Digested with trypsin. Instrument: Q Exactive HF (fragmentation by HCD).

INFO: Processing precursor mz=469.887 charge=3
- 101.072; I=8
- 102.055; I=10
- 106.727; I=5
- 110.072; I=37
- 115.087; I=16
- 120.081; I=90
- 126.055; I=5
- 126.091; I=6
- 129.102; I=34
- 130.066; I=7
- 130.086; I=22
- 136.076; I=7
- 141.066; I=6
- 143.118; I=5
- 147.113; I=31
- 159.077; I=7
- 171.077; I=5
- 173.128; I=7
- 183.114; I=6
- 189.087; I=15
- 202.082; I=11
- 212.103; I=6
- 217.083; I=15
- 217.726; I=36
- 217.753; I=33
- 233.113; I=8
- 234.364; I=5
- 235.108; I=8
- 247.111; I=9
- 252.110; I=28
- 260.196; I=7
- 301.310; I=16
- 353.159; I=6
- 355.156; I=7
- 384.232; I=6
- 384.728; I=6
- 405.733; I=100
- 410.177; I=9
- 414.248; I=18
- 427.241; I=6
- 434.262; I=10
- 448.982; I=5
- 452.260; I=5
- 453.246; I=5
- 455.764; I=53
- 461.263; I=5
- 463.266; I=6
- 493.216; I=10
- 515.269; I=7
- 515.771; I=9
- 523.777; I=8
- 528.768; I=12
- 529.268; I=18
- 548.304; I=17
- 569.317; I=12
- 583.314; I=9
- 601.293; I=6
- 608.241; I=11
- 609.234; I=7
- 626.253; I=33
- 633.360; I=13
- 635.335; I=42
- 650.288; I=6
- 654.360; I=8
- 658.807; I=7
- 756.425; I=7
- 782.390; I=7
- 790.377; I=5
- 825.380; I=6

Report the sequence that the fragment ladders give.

A neutral mass of 1406.639 Da follows from the precursor at m/z 469.887 with charge 3+.

y series, read from the C-terminus, beginning at water plus a proton (19.018):
y1 147.113: +128.095 = K
y2 260.196: +113.083 = L/I
y4 434.262: +174.066 = maybe A + C, or S + S; order not shown
y5 548.304: +114.042 = N
y6 635.335: +87.031 = S
Delta (MH+ - last y): 772.31 = a gap that this step does not resolve

b ions read from the N-terminal end; the starting point is a proton (1.007):
b2 252.110: +251.103 = maybe H + N; order not shown
b3 353.159: +101.049 = T
b4 410.177: +57.018 = G
b6 626.253: +216.076 = maybe C + L/I, or D + T, or E + S; order not shown

Given the precursor mass, the b ion at 626.253 and the y ion at 635.335 break bonds that are 147.07 apart: F

Reading, N- to C-terminus: [251.103]TG[216.076]FSN[174.066]LK (unresolved stretches are given as masses). L is written for L/I.

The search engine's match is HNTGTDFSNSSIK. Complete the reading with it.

251.103 = HN (calculated 251.102)
216.076 = TD (calculated 216.075)
174.066 = SS (calculated 174.064)
Calculated mass 1406.643 Da; observed 1406.639 Da.

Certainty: 99%
Marked peaks: 110.072 immonium H | 120.081 immonium F | 129.102 y(1)-H2O | 130.086 y(1)-NH3 | 147.113 y(1) | 247.111 b(5)-H2O^2 | 252.110 b(2) | 260.196 y(2) | 353.159 b(3) | 410.177 b(4) | 434.262 y(4) | 493.216 b(5)-H2O | 548.304 y(5) | 608.241 b(6)-H2O | 609.234 b(6)-NH3 | 626.253 b(6) | 635.335 y(6)